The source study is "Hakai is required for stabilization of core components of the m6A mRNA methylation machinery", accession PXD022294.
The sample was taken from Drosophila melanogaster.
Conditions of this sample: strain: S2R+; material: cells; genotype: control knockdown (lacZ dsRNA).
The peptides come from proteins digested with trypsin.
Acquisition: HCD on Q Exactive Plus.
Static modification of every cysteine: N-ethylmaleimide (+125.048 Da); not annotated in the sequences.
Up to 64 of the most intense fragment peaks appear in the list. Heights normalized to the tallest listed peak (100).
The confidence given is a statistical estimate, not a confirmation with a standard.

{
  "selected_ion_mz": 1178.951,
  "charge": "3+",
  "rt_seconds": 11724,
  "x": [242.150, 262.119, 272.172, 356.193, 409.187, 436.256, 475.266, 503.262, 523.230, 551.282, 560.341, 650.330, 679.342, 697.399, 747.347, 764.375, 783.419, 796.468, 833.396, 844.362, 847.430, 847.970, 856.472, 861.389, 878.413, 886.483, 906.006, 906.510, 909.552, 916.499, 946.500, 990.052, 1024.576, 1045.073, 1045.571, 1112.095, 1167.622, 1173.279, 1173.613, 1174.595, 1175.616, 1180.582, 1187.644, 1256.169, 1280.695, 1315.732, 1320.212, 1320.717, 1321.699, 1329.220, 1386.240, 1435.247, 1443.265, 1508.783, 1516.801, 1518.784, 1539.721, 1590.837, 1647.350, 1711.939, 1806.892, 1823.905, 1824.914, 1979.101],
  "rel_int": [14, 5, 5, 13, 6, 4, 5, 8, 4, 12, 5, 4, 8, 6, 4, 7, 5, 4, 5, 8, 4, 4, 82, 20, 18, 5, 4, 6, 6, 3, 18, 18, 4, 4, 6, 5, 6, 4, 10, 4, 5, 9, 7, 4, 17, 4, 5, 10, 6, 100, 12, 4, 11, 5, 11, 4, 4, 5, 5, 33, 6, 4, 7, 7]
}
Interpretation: IQNFFNNPPLQDQPAVPGELKYDIVHSGVAVK
Reliability: 0.99
Mods: none
Molecular formula: C162H248N42O47
Theoretical neutral mass: 3533.8307 Da
Explained intensity: 83%
Bond coverage: 18 of 31
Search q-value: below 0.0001
Protein: LD21067p (PAPLA1, Q9VLS7)
Species: Drosophila melanogaster
Observed mass: 3533.831 Da
Order not fixed by the main ion series: I1-Q2, P9-L10, Q11-Q13, P14-A15, P17-L20, S27-K32
What each peak is: y(6) 560.34; y(7) 697.40; y(8) 796.47; y(9) 909.55; y(10) 1024.58; y(11) 1187.64; y(12) 1315.73; y(16) 1711.94; y(16)(2+) 856.47; y(17)(2+) 906.01; y(19) 1979.10; y(19)(2+) 990.05; y(22)(2+) 1175.62; y(24)(2+) 1280.70; y(25)(2+) 1329.22; y(26)(2+) 1386.24; y(27)(2+) 1443.27; y(28)(2+) 1516.80; y(30)(2+) 1647.35; b(2) 242.15; b(3) 356.19; b(4) 503.26; b(5) 650.33; b(6) 764.38; b(7) 878.41; b(16) 1823.91; y(20)-H2O(2+) 1045.07; y(20)-NH3(2+) 1045.57; y(25)-H2O(2+) 1320.21; y(25)-NH3(2+) 1320.72; b(6)-NH3 747.35; b(7)-NH3 861.39; b(13)-NH3 1539.72; b(16)-NH3 1806.89; a(4) 475.27; prec-NH3(3+) 1173.28; int NF 262.12; int NFF 409.19; int PPLQ 436.26; int NFFN 523.23; int PPLQD 551.28; int PPLQDQ 679.34; y(17)(2+)+i 906.51; prec-NH3(3+)+i 1173.61; b(16)+i 1824.91